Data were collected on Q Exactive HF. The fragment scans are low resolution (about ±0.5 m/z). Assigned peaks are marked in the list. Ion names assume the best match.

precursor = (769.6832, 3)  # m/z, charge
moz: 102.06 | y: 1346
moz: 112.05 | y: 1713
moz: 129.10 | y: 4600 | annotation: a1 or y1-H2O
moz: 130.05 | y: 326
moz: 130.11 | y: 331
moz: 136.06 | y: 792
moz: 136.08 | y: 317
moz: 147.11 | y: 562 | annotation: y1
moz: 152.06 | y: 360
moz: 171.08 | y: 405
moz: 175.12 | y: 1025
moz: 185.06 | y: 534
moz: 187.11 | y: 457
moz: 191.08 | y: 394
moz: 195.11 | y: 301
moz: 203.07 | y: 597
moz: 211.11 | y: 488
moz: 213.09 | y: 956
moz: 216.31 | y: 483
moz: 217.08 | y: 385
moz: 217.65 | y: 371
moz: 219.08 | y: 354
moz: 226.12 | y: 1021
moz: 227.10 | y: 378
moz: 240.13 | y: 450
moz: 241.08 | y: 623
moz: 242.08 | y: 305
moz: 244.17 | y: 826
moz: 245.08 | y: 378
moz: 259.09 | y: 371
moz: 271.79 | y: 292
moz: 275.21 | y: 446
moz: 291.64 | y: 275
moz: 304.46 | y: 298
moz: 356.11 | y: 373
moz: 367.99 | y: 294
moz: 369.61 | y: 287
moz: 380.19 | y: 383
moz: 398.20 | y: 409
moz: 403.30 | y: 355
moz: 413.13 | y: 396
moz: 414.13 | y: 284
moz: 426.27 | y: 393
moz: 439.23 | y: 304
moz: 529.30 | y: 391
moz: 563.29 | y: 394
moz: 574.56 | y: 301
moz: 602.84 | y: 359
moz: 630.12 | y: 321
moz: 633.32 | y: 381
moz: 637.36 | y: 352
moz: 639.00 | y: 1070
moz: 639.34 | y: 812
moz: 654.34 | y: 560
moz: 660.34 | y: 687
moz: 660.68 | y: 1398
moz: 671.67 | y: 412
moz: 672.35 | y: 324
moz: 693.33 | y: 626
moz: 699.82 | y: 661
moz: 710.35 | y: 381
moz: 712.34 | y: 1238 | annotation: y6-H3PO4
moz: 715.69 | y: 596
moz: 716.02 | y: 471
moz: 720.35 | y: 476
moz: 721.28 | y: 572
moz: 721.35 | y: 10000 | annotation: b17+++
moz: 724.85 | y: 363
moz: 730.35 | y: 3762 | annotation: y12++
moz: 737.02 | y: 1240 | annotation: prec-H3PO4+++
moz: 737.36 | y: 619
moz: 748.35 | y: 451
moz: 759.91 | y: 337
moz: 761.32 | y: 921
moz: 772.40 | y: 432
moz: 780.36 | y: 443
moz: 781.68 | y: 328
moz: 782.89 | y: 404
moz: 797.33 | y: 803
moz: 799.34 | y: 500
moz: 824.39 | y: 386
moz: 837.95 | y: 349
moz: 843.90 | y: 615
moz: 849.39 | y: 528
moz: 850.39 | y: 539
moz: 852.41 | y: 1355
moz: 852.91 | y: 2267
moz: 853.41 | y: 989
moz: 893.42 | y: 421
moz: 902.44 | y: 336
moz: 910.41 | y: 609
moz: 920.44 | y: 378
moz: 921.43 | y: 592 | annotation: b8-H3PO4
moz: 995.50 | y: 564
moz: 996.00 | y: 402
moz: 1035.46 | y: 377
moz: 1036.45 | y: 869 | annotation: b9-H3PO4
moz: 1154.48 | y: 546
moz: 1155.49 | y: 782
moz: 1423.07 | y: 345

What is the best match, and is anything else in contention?
RNS(ph)T(ph)DDLGDIHLVVKT(ph)RK
Reliability: secure, 99%
Other possibilities: n/a

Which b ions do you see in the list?
b17.

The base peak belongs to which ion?
The ion b17+++ gives the peak at m/z 721.35; it corresponds to the first 17 residues (RNSTDDLGDIHLVVKTR), charge 3+.

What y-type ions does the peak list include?
y1 and y12.

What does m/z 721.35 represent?
The annotation at m/z 721.35 is b17+++, which stands for the first 17 residues (RNSTDDLGDIHLVVKTR), charge 3+.